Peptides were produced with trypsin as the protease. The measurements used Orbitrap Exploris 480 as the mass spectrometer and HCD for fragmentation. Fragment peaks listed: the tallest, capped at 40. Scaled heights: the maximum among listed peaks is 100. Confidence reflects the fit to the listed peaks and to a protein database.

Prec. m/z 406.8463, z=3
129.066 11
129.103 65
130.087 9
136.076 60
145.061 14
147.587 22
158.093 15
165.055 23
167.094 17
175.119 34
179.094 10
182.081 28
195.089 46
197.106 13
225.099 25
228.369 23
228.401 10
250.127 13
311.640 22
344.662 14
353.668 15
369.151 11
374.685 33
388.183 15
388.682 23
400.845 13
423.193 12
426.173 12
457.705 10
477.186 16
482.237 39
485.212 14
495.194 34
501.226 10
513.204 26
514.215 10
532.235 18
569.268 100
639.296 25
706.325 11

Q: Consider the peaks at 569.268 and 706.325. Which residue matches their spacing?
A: The residue matching the gap of 137.057 is histidine (H), residue mass 137.059.

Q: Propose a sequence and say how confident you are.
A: HGSGSSHSSGYR
Assignment confidence: 99%

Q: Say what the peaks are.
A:
imm Y 136.076
GS internal 145.061
y1-NH3 158.093
a2 167.094
y1 175.119
b2 195.089
SH-CO internal 197.106
SH internal 225.099
y6-H2O²⁺ 344.662
y6²⁺ 353.668
b8²⁺ 369.151
y7-H2O²⁺ 388.183
parent-H2O³⁺ 400.845
b5 426.173
y4 482.237
a6 485.212
b6-H2O 495.194
b6 513.204
y11-H2O²⁺ 532.235
y5 569.268
y6 706.325

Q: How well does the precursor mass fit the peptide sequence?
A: Error -0.2 ppm vs. calculated m/z 406.8464.

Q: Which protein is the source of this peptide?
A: Hornerin (HRNR, Q86YZ3, Homo sapiens), residues 716 to 727.